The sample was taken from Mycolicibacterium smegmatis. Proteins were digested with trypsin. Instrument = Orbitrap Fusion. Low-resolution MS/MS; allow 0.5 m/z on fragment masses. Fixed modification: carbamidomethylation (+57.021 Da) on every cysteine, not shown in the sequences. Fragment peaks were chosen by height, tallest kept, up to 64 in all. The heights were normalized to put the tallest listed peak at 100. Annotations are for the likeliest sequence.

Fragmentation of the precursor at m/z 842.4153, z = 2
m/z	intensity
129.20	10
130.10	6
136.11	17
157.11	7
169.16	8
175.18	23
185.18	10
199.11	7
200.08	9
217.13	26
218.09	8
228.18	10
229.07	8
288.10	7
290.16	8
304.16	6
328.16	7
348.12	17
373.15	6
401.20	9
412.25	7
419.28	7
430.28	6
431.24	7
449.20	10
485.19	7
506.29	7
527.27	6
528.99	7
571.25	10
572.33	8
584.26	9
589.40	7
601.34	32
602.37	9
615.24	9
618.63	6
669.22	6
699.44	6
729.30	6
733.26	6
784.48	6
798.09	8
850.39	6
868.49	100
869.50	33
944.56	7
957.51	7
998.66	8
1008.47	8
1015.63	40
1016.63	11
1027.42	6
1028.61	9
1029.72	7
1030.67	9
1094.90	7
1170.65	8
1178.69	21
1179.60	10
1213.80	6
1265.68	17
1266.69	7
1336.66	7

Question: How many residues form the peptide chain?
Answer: Length: 15 residues.

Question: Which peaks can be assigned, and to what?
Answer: immonium Y (136.11) | y1-H2O (157.11) | y1 (175.18) | b2-H2O (199.11) | b2-NH3 (200.08) | b2 (217.13) | b3 (348.12) | y3 (373.15) | b4-H2O (401.20) | b4 (419.28) | b5 (506.29) | y5-NH3 (584.26) | y5 (601.34) | y5 iso1 (602.37) | b6 (669.22) | y8 (868.49) | y8 iso1 (869.50) | y9-NH3 (998.66) | y9 (1015.63) | y9 iso1 (1016.63) | y10 (1178.69) | y10 iso1 (1179.60) | y11 (1265.68) | y11 iso1 (1266.69) | y12 (1336.66)

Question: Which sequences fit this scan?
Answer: SEMASYFPAVPMVVR [secure]

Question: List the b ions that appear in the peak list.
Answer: b2, b3, b4, b5 and b6.

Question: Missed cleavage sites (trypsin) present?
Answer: No, none.

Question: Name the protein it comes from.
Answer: N-acetyltransferase domain-containing protein (MSMEG_6565, A0R6I9), residues 207 to 221; number of other genes with the same peptide: 1.